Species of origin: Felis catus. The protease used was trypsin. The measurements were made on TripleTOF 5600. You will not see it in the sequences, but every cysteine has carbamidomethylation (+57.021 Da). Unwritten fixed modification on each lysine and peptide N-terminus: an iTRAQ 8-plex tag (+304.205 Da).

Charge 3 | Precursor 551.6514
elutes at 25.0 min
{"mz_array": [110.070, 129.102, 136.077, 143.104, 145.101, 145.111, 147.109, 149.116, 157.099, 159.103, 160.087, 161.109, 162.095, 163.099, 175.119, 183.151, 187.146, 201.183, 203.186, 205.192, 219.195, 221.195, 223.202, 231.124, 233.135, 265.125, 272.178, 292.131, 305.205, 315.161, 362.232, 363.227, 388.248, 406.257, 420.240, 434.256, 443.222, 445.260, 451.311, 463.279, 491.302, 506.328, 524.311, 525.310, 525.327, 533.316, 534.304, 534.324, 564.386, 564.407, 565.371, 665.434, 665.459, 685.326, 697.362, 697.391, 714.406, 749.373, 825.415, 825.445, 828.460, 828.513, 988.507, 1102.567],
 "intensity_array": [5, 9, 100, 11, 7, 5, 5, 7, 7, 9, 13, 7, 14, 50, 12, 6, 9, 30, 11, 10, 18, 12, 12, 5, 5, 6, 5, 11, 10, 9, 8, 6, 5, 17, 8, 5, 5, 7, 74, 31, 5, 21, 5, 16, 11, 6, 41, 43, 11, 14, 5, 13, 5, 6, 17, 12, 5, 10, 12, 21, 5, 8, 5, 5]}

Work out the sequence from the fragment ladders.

With m/z 551.6514 and charge 3+, the precursor has a neutral mass of 1651.932 Da.

y ladder (C-terminus first), start = water + proton (19.018):
y1 451.311: +432.293 = K(+304.21)
y2 564.407: +113.096 = L/I
y3 665.459: +101.052 = T
y4 828.513: +163.054 = Y
Intact peptide (MH+) less the final y ion: 824.43 = an open gap

The b ions, taken from the N-terminus, build up from a proton (1.007):
b1 406.257: +405.250 = T with the terminal +304.21
b2 463.279: +57.022 = G
b3 534.324: +71.045 = A
b4 697.391: +163.067 = Y
b5 825.445: +128.054 = Q
b6 988.507: +163.062 = Y
From the last b ion to the whole peptide (MH+, less water): 646.42 = an open gap

The matched peptide is TGAYQYTIK, calculated mass 1651.939 Da. Note that the steps do not separate L from I.

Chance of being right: 99%
Peak assignments: imm Y 136.077 | int GAY 292.131 | b1 406.257 | y1 451.311 | b2 463.279 | a3 506.328 | b3 534.324 | y2 564.407 | y3 665.459 | b4 697.391 | b5 825.445 | y4 828.513 | b6 988.507